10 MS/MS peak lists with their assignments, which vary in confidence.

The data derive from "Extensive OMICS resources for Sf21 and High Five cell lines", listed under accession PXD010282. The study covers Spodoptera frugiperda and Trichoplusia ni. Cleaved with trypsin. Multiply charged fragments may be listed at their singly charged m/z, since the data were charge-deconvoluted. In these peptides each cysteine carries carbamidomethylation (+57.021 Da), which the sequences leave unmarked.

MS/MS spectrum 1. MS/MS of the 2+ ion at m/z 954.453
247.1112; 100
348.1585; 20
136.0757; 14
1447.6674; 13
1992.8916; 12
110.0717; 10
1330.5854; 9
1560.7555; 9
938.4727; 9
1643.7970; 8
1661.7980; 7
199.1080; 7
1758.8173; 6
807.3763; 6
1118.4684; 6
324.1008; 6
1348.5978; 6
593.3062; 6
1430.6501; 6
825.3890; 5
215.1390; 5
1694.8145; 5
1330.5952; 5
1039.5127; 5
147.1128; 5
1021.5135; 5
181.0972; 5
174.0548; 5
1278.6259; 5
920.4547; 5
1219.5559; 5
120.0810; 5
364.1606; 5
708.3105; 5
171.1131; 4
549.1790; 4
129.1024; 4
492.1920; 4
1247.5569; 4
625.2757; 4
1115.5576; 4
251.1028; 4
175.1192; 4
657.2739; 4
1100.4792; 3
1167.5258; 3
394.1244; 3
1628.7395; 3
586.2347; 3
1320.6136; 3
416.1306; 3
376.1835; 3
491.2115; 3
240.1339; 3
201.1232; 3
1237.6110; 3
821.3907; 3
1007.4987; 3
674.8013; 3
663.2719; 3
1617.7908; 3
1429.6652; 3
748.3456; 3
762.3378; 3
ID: YCSVLPHDQFTVITPM (high)
PTMs: only the fixed ones; Explained intensity: 61%; Bonds covered: 7 of 15; Precursor neutral mass: 1906.891 Da; Peptide ends: one end was not made by the enzyme; Residues the ladder does not order: Y1-C2, S3-Q9, P15-M16
Explained peaks:
- immonium H, 110.0717
- immonium F, 120.0810
- immonium Y, 136.0757
- int(TP-CO), 171.1131
- int(TP-H2O), 181.0972
- int(TP), 199.1080
- int(TV), 201.1232
- int(IT), 215.1390
- y2, 247.1112
- b2, 324.1008
- y3, 348.1585
- b4-H2O, 492.1920
- int(PHDQF), 625.2757
- b11^2, 674.8013
- b9, 1100.4792
- a10, 1219.5559
- b10, 1247.5569
- b11-H2O, 1330.5854
- b11, 1348.5978
- b12-H2O, 1429.6652
- b12-NH3, 1430.6501
- b12, 1447.6674
- b13, 1560.7555
- b14-H2O, 1643.7970
- b14, 1661.7980

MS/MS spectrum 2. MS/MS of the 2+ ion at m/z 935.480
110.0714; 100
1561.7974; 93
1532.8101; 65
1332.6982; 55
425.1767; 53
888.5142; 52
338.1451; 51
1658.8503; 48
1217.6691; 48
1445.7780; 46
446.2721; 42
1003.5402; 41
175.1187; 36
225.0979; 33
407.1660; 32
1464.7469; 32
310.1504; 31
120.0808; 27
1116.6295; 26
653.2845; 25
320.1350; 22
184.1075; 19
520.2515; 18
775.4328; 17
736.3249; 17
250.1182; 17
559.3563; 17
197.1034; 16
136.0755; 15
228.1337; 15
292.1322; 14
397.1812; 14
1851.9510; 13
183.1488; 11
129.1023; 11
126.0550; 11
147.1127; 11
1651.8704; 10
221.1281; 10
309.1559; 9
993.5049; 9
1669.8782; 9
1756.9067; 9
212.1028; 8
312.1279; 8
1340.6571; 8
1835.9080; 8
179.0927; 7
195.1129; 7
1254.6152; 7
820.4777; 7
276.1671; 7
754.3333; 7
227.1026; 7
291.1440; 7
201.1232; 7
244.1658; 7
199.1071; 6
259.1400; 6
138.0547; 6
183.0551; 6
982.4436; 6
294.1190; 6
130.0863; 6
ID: NPPPPINFIEW[Trp->Kynurenin]DGLTR (fairly high)
PTMs: oxidation to kynurenine on W11; Explained intensity: 26%; Bonds covered: 8 of 15; Source protein: rRNA adenine N(6)-methyltransferase (LOC118279284, A0A2H1V834); Protein's organism: Spodoptera frugiperda; Precursor neutral mass: 1868.945 Da; Residues the ladder does not order: N1-P2, P5-I6, N7-F8, I9-D12, G13-L14
Explained peaks:
- immonium F, 120.0808
- y1, 175.1187
- a2, 184.1075
- b2, 212.1028
- y2-NH3, 259.1400
- y2, 276.1671
- b3-H2O, 291.1440
- b3-NH3, 292.1322
- b3, 309.1559
- y4, 446.2721
- y8, 993.5049
- y10, 1254.6152
- y12, 1464.7469
- y13, 1561.7974
- y14, 1658.8503

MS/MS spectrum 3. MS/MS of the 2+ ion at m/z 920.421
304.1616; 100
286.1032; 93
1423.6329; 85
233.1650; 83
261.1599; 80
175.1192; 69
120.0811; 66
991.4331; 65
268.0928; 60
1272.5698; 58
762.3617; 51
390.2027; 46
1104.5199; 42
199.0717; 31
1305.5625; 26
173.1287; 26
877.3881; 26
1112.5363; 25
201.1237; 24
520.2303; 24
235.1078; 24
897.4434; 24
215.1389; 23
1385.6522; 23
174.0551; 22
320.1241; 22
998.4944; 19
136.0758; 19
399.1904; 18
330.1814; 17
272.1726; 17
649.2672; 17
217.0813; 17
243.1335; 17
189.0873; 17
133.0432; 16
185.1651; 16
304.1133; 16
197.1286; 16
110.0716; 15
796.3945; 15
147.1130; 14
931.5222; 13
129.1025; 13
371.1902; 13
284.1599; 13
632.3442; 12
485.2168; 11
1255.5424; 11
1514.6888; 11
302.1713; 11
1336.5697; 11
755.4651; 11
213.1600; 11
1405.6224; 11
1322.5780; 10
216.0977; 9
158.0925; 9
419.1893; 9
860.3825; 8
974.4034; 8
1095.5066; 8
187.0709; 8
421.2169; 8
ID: FLEICNTTFEVYM[Oxidation]R at M+1 (medium); or FLEICN[Deamidated]TTFEVYM[Oxidation]R (very low)
Precursor neutral mass: 1838.827 Da (M+1 peak)
Explained peaks (best match):
- immonium F, 120.0811
- immonium C(cam), 133.0432
- immonium Y, 136.0758
- y1-NH3, 158.0925
- y1, 175.1192
- a2, 233.1650
- b2, 261.1599
- b3, 390.2027
- y3-CH4SO, 421.2169
- y3, 485.2168
- y6-CH4SO, 796.3945
- y7-CH4SO, 897.4434
- y8-CH4SO, 998.4944
- y9-CH4SO, 1112.5363
- y10-CH4SO, 1272.5698
- y10, 1336.5697
- y11-CH4SO, 1385.6522
- y12-CH4SO, 1514.6888

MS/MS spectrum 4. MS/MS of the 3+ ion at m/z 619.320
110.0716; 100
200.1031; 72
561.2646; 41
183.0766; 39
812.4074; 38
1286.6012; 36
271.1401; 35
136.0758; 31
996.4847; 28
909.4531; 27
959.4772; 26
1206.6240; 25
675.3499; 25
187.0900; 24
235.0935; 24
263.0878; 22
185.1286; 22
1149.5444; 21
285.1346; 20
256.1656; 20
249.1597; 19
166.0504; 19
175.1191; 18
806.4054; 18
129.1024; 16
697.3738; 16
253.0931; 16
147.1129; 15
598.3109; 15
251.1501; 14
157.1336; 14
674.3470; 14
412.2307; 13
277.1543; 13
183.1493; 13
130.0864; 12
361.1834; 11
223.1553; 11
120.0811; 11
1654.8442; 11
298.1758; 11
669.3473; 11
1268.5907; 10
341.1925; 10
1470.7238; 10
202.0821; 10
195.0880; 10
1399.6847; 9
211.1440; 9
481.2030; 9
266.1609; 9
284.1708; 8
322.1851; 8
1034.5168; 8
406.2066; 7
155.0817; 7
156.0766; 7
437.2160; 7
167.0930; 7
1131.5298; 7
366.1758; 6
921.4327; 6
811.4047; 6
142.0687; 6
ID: AQALALHDLDHAWAGHK at M+2 (high)
PTMs: none; Explained intensity: 55%; Bonds covered: 15 of 16; Precursor neutral mass: 1854.938 Da (M+2 peak); Residues the ladder does not order: A1-Q2
Explained peaks:
- immonium H, 110.0716
- y1-H2O, 129.1024
- y1-NH3, 130.0864
- y1, 147.1129
- int(AL-CO), 157.1336
- int(GH-CO), 167.0930
- b2-NH3, 183.0766
- int(AL), 185.1286
- int(GH), 195.0880
- b2, 200.1031
- int(LH-CO), 223.1553
- int(LH), 251.1501
- int(HD), 253.0931
- int(ALA), 256.1656
- y2-H2O, 266.1609
- b3, 271.1401
- y2, 284.1708
- int(ALH), 322.1851
- y3, 341.1925
- int(LHD), 366.1758
- y4, 412.2307
- int(ALHD), 437.2160
- int(HDLD), 481.2030
- y5, 598.3109
- y6, 669.3473
- y7, 806.4054
- y8, 921.4327
- y9, 1034.5168
- y10-H2O, 1131.5298
- y10, 1149.5444
- y11-H2O, 1268.5907
- y11, 1286.6012
- y12, 1399.6847
- y13, 1470.7238
- y15, 1654.8442

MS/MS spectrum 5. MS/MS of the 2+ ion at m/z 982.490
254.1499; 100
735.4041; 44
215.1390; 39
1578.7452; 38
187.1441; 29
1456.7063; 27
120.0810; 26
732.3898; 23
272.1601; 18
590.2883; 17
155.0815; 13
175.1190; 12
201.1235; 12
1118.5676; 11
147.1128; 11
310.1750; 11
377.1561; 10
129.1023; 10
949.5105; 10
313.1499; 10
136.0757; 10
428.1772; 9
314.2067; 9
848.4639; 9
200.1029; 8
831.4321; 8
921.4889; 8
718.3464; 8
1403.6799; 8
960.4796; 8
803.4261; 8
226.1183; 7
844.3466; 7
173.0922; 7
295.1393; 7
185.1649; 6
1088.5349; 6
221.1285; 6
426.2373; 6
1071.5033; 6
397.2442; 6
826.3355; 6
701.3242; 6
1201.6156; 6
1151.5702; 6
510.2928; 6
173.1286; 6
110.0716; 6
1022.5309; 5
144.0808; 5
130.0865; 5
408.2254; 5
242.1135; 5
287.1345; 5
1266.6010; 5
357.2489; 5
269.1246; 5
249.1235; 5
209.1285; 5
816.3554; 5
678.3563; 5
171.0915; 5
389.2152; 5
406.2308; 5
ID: ATVIPGSADETWPQSIYK at M+1 (fairly high)
PTMs: none; Explained intensity: 46%; Bonds covered: 11 of 17; Source protein: Neurochondrin homolog (LOC118275878, A0A2H1V7M8); Protein's organism: Spodoptera frugiperda; Precursor neutral mass: 1962.965 Da (M+1 peak); Residues the ladder does not order: A1-T2, P5-A8, P13-Q14, S15-I16
Explained peaks:
- y1-H2O, 129.1023
- y1-NH3, 130.0865
- immonium Y, 136.0757
- y1, 147.1128
- b2-H2O, 155.0815
- b2, 173.0922
- int(PGS), 242.1135
- b3-H2O, 254.1499
- b3, 272.1601
- int(PQS-H2O), 295.1393
- y2, 310.1750
- int(PQS), 313.1499
- int(TVI), 314.2067
- y3-NH3, 406.2308
- int(PQSI), 426.2373
- int(PGSAD), 428.1772
- y4, 510.2928
- y6, 735.4041
- y7, 921.4889
- y8, 1022.5309
- y9, 1151.5702
- y10, 1266.6010
- y14, 1578.7452

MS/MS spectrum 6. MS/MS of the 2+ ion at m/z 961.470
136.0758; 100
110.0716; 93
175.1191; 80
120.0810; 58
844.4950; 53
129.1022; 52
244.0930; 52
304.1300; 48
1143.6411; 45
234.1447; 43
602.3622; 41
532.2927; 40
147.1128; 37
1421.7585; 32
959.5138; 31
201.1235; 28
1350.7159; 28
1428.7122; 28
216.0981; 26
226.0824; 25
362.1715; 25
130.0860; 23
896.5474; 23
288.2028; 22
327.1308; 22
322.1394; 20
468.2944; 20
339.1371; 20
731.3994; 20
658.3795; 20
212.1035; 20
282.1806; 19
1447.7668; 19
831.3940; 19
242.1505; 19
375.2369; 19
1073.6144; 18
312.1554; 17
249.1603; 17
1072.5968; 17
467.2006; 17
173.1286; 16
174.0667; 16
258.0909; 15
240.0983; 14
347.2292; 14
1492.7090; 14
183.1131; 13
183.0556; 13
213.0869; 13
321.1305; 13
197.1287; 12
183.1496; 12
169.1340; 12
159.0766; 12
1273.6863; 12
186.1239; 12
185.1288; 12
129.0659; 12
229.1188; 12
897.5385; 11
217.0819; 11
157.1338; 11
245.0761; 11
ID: NETESSEALDLEGAVSLR at M+2 (high)
PTMs: none; Explained intensity: 29%; Bonds covered: 10 of 17; Precursor neutral mass: 1920.925 Da (M+2 peak); Residues the ladder does not order: N1-E2, T3-E7, G13-V15
Explained peaks:
- y1, 175.1191
- a2, 216.0981
- b2-H2O, 226.0824
- b2, 244.0930
- y2, 288.2028
- b3-H2O, 327.1308
- y3, 375.2369
- y6, 602.3622
- y7, 731.3994
- y8, 844.4950
- y9, 959.5138
- y10, 1072.5968
- y11, 1143.6411
- y14-H2O, 1428.7122

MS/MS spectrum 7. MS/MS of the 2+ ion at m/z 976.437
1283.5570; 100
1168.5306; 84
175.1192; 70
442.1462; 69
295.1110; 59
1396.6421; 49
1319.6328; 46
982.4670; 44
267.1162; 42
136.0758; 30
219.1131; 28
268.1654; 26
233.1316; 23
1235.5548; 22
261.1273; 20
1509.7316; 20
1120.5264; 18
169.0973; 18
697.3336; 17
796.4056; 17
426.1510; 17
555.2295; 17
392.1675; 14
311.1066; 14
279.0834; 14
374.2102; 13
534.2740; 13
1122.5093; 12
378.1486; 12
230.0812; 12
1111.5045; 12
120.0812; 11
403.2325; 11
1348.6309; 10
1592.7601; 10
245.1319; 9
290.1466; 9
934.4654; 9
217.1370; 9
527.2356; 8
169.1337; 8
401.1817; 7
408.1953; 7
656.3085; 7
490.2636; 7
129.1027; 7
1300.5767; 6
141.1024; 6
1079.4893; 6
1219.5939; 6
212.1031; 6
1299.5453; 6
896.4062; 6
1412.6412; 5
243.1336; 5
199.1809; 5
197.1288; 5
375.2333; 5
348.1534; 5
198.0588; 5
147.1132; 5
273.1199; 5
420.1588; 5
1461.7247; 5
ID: YMM[Oxidation]LIDGEGEVYMLDR at M+1 (medium); or YM[Oxidation]MLIDGEGEVYMLDR at M+1 (very low)
Source protein: mRNA-capping enzyme (LOC118281851, A0A2H1VYM1); Protein's organism: Spodoptera frugiperda; Precursor neutral mass: 1950.859 Da (M+1 peak)
Explained peaks (best match):
- immonium Y, 136.0758
- y1, 175.1192
- int(ML-CO), 217.1370
- int(M[Oxidation]L-CO), 233.1316
- int(ML), 245.1319
- int(M[Oxidation]L), 261.1273
- a2, 267.1162
- y2-NH3, 273.1199
- int(MM[Oxidation]), 279.0834
- y2, 290.1466
- b2, 295.1110
- int(M[Oxidation]LI), 374.2102
- b3-CH4SO, 378.1486
- int(MM[Oxidation]L), 392.1675
- y3, 403.2325
- int(YML), 408.1953
- b3, 442.1462
- a4, 527.2356
- y4, 534.2740
- b4, 555.2295
- y5, 697.3336
- y6, 796.4056
- y8, 982.4670
- y9, 1111.5045
- y10, 1168.5306
- y11, 1283.5570
- y12, 1396.6421
- y13, 1509.7316
- y14-CH4SO, 1592.7601

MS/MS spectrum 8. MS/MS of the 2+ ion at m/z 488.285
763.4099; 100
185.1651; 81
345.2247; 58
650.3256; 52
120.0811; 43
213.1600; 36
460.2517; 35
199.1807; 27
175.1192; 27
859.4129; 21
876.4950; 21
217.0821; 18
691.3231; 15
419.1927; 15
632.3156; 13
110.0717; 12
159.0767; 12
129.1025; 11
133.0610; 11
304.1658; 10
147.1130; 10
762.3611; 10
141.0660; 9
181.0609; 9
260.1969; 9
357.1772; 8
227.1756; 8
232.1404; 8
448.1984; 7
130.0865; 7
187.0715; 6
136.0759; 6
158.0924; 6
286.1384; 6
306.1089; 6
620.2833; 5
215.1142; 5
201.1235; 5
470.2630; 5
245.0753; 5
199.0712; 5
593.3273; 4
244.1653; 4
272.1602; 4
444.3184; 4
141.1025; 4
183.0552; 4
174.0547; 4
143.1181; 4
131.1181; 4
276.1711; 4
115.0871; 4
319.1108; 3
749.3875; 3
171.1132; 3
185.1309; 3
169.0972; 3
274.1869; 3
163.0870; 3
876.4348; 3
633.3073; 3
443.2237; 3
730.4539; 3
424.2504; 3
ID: VLLW[Trp->Kynurenin]DIGR (fairly high)
PTMs: oxidation to kynurenine on W4; Explained intensity: 63%; Bonds covered: 7 of 7; Precursor neutral mass: 974.555 Da; Residues the ladder does not order: none
Explained peaks:
- int(IG-CO), 143.1181
- y1-NH3, 158.0924
- int(IG), 171.1132
- y1, 175.1192
- a2, 185.1651
- int(LL-CO), 199.1807
- b2, 213.1600
- y2-NH3, 215.1142
- int(LL), 227.1756
- y2, 232.1404
- int(LW[Trp->Kynurenin]-CO), 276.1711
- int(DIG), 286.1384
- int(LW[Trp->Kynurenin]), 304.1658
- int(W[Trp->Kynurenin]D), 306.1089
- y3, 345.2247
- int(LW[Trp->Kynurenin]D), 419.1927
- y4-NH3, 443.2237
- y4, 460.2517
- y5-H2O, 632.3156
- y5, 650.3256
- y6, 763.4099
- y7, 876.4950

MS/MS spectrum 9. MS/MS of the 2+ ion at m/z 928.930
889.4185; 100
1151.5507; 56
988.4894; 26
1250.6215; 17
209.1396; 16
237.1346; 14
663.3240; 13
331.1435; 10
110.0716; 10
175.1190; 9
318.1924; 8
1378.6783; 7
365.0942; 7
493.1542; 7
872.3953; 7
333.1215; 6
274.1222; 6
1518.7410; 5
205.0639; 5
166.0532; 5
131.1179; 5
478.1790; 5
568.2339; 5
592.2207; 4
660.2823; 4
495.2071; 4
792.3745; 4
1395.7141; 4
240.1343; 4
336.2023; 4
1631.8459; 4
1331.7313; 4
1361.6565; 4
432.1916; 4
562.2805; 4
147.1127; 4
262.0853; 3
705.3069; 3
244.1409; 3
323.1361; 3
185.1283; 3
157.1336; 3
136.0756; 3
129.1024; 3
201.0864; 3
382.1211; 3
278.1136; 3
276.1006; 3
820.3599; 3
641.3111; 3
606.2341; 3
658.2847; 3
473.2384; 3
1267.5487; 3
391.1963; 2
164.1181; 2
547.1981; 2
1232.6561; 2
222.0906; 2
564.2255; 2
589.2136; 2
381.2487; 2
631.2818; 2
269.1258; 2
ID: LCGM[Oxidation]QVYVPETGACVR at M+1 (high)
PTMs: oxidation on M4; Explained intensity: 67%; Bonds covered: 11 of 15; Precursor neutral mass: 1855.845 Da (M+1 peak); Residues the ladder does not order: L1-C2, G12-V15
Explained peaks:
- immonium Y, 136.0756
- y1, 175.1190
- int(GM[Oxidation]), 205.0639
- b2, 274.1222
- int(M[Oxidation]Q), 276.1006
- b3, 331.1435
- int(GM[Oxidation]Q), 333.1215
- int(CGM[Oxidation]), 365.0942
- int(QVY), 391.1963
- int(GM[Oxidation]QV), 432.1916
- b4, 478.1790
- int(CGM[Oxidation]Q), 493.1542
- y5, 562.2805
- b5-NH3, 589.2136
- b5, 606.2341
- b6-CH4SO, 641.3111
- y6, 663.3240
- b6, 705.3069
- y7, 792.3745
- y8-NH3, 872.3953
- y8, 889.4185
- y9, 988.4894
- y10, 1151.5507
- y11, 1250.6215
- y12-NH3, 1361.6565
- y12, 1378.6783
- y14-CH4SO, 1518.7410

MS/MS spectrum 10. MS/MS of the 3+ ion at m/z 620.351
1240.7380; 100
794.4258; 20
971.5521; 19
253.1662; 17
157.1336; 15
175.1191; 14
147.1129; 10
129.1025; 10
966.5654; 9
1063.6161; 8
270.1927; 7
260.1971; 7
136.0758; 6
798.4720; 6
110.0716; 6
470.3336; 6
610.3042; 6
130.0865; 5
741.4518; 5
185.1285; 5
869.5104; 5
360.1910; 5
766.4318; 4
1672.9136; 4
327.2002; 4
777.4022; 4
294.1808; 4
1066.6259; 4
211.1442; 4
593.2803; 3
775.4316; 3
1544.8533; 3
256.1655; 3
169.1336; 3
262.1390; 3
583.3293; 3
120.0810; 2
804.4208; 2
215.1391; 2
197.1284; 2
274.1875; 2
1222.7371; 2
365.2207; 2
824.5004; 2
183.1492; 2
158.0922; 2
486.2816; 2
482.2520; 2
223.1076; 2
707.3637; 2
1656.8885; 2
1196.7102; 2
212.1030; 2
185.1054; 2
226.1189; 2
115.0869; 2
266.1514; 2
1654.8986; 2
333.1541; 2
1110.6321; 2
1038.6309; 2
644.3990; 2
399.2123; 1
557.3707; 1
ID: ALQNRPNPPAGPSSPILK at M+2 (high)
PTMs: none; Explained intensity: 35%; Bonds covered: 13 of 17; Precursor neutral mass: 1858.031 Da (M+2 peak); Residues the ladder does not order: A1-L2, N4-R5, P6-N7, P15-I16
Explained peaks:
- y1-H2O, 129.1025
- y1-NH3, 130.0865
- y1, 147.1129
- a2, 157.1336
- b2, 185.1285
- int(PAG), 226.1189
- y2, 260.1971
- int(PPA), 266.1514
- int(QNR), 399.2123
- y4, 470.3336
- y5, 557.3707
- b5, 583.3293
- y6, 644.3990
- y7, 741.4518
- a7, 766.4318
- b7-NH3, 777.4022
- b7, 794.4258
- y8, 798.4720
- y9, 869.5104
- y10, 966.5654
- y11, 1063.6161
- y15, 1544.8533
- y16-H2O, 1654.8986
- y16, 1672.9136